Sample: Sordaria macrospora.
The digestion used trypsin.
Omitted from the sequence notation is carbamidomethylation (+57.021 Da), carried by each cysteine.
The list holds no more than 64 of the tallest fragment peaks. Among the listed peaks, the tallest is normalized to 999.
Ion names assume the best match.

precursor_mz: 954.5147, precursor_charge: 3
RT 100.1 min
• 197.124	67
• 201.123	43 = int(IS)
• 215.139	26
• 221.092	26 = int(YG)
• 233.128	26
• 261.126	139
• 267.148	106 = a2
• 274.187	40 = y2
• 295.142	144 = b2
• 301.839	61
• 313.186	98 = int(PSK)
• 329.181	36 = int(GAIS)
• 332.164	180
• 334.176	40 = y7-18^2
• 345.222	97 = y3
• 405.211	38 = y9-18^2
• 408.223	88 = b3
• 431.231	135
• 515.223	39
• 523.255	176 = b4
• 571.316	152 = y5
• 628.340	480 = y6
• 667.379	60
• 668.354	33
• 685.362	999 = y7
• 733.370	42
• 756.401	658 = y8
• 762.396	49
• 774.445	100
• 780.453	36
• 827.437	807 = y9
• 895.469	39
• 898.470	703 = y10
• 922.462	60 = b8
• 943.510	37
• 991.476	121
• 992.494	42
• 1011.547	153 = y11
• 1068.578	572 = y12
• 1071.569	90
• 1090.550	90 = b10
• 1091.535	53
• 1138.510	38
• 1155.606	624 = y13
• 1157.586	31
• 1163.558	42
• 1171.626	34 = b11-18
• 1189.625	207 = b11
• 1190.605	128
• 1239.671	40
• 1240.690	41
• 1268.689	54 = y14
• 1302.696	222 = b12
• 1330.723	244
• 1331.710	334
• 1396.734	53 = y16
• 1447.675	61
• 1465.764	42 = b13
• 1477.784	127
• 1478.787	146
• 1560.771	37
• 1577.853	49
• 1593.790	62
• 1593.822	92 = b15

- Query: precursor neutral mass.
  The calculation (m/z − 1.00728) × 3 returns 2860.522 Da.

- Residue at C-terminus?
  Arginine (R)

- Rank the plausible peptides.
  FFLDPSKSPAVLYGAISGLAAAGGPEAVR (99%)

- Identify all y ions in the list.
  y2, y3, y5, y6, y7, y8, y9, y10, y11, y12, y13, y14 and y16.

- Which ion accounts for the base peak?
  The ion y7 accounts for m/z 685.362: the last 7 residues (GGPEAVR), charge 1+.

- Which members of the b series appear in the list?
  b2, b3, b4, b8, b10, b11, b12, b13 and b15.